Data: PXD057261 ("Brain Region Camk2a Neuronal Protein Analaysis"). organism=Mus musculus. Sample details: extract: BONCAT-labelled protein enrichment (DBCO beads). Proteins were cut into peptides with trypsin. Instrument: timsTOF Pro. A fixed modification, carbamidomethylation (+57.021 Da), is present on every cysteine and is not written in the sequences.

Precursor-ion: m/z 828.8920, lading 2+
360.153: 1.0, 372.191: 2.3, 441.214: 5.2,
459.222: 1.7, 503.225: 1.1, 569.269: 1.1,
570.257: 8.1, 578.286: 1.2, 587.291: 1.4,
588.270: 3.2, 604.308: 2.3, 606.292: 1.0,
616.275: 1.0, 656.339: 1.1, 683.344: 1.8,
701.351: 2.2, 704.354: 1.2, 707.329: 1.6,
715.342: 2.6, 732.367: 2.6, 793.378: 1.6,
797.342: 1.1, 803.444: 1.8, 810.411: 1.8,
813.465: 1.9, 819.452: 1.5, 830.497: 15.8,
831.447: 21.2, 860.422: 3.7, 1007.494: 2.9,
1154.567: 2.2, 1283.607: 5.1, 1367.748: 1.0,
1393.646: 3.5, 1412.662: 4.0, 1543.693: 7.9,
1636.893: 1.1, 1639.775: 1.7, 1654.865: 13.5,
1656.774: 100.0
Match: IMEEFFQQGDKER [high, 99%]
Modified residues: none; Monoisotopic mass: 1655.7614 Da; Cleavages seen: 8 of 12; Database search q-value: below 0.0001; Source protein: Phosphodiesterase (Pde4b, B1AWC9); Residues: 582-594
Matched peaks:
360.153: 1.0 (?), 372.191: 2.3 (?), 441.214: 5.2 (?),
459.222: 1.7 (?), 503.225: 1.1 (b4), 569.269: 1.1 (y9-NH3 2+),
570.257: 8.1 (?), 578.286: 1.2 (?), 587.291: 1.4 (?),
588.270: 3.2 (?), 604.308: 2.3 (y5), 606.292: 1.0 (?),
616.275: 1.0 (?), 656.339: 1.1 (?), 683.344: 1.8 (?),
701.351: 2.2 (?), 704.354: 1.2 (?), 707.329: 1.6 (?),
715.342: 2.6 (y6-NH3), 732.367: 2.6 (y6), 793.378: 1.6 (?),
797.342: 1.1 (?), 803.444: 1.8 (?), 810.411: 1.8 (?),
813.465: 1.9 (?), 819.452: 1.5 (?), 830.497: 15.8 (?),
831.447: 21.2 (?), 860.422: 3.7 (y7), 1007.494: 2.9 (y8),
1154.567: 2.2 (y9), 1283.607: 5.1 (y10), 1367.748: 1.0 (?),
1393.646: 3.5 (?), 1412.662: 4.0 (y11), 1543.693: 7.9 (y12),
1636.893: 1.1 (?), 1639.775: 1.7 (?), 1654.865: 13.5 (?),
1656.774: 100.0 (precursor)